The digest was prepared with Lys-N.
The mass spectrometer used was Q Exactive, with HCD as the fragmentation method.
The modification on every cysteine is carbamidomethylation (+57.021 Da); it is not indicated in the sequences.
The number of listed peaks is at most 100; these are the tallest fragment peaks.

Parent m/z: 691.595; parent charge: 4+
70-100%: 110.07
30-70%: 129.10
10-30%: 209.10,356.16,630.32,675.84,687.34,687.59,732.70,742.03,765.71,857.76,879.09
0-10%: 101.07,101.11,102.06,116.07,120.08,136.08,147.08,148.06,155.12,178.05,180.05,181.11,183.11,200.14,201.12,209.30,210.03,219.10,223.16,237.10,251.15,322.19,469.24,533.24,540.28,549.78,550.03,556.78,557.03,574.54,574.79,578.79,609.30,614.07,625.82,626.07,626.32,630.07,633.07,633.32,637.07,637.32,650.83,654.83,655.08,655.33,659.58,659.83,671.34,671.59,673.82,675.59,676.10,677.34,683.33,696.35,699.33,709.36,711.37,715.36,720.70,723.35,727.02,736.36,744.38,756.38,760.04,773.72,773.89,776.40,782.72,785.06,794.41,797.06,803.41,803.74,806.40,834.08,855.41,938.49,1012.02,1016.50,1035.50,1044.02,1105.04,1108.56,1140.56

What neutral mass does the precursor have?
The expression (m/z − 1.00728) × 4 evaluates to 2762.351 Da.

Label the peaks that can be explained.
148.06 y1 +E, 219.10 y2 +A, 356.16 y3 +H, 469.24 y4 +L, 540.28 y5 +A, 677.34 y6 +H, 659.83 y11++, 709.36 y12++ +V, 773.89 y13++ +E, 744.38 y19+++, 782.72 y20+++ +D, 855.41 y22+++ +AM[Oxidation], 879.09 y23+++ +A, 200.14 b2 +KA, 533.24 b5 +AM[Oxidation]D, 609.30 b11++, 673.82 b12++ +E, 1044.02 b18++, 696.35 b18+++, 742.03 b19+++ +H, 765.71 b20+++ +A, 803.41 b21+++ +L, 650.83 y11-H2O++, 183.11 b2-NH3, 1035.50 b18-NH3++, 101.11 a1, 675.59 precursor-CH4SO++++, 687.34 precursor-NH3++++, 181.11 HA-CO internal, 209.10 HA internal, 223.16 LH-CO internal, 251.15 LH internal, 322.19 HAL internal, 101.07 Q immonium, 102.06 E immonium, 110.07 H immonium, 675.84 precursor-CH4SO++++ isotope, 676.10 precursor-CH4SO++++ 2nd isotope, 687.59 precursor-NH3++++ isotope, 803.74 b21+++ isotope

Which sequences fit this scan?
KAAM[Oxidation]DTQRLADEVRVEQEHALHAE, 0.99

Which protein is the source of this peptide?
Myosin heavy chain (BOX15_Mlig030327g1, A0A267EE99), residues 1754 to 1777 (other genes whose proteins hold it: 2).

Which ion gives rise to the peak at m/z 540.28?
Ion: y5. m/z: 540.28. Corresponds to the last 5 residues (ALHAE), charge 1+.

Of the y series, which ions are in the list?
y1, y2, y3, y4, y5, y6, y11, y12, y13, y19, y20, y22 and y23.